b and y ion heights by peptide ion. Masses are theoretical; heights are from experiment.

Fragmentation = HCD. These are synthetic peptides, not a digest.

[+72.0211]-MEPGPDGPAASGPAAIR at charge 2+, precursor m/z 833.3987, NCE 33
175.119 75 y1
288.203 32 y2
359.240 9 y3
527.330 12 y5
584.352 26 y6
590.309 24 y13^2
618.820 21 y14^2
667.347 100 y15^2
671.383 65 y7
742.421 31 y8
910.510 40 y10
967.532 55 y11
1082.559 14 y12

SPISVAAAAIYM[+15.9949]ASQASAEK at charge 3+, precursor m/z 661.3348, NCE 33
147.113 13 y1
185.092 13 b2
276.155 9 y2
298.176 18 b3
347.193 14 y3
385.208 8 b4
434.225 25 y4
469.716 5 y9^2
484.277 5 b5
505.262 27 y5
551.248 10 y10^2
555.314 16 b6
626.351 22 b7
633.320 17 y6
697.388 36 b8
714.345 4 y14^2
720.352 61 y7
768.425 60 b9
791.389 100 y8
881.509 26 b10
938.425 51 y9
1044.572 4 b11
1101.488 43 y10
1214.572 6 y11
1285.609 3 y12

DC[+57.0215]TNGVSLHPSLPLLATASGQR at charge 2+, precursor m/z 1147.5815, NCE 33
175.119 7 y1
447.231 3 y4
518.268 3 y5
548.177 7 b5
619.316 5 y6
690.353 6 y7
724.404 5 y14^2
824.462 3 y16^2
984.420 12 b9
1013.574 24 y10
1090.068 3 y21^2
1126.658 5 y11
1213.690 9 y12
1310.743 100 y13
1447.802 19 y14
1647.918 12 y16

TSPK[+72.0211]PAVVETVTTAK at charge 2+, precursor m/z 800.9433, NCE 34
147.113 9 y1
189.087 2 b2
218.150 3 y2
319.198 2 y3
420.245 6 y4
486.256 4 b4
519.314 2 y5
558.319 4 y11^2
583.309 1 b5
620.361 5 y6
658.377 5 y12^2
706.903 15 y13^2
749.404 7 y7
750.419 3 y14^2
848.472 10 y8
947.541 5 y9
1018.578 5 y10
1115.631 100 y11
1315.747 3 y12
1412.800 4 y13

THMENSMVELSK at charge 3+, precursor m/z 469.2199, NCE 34
147.113 100 y1
239.114 44 b2
347.229 83 y3
370.154 24 b3
476.271 29 y4
499.197 44 b4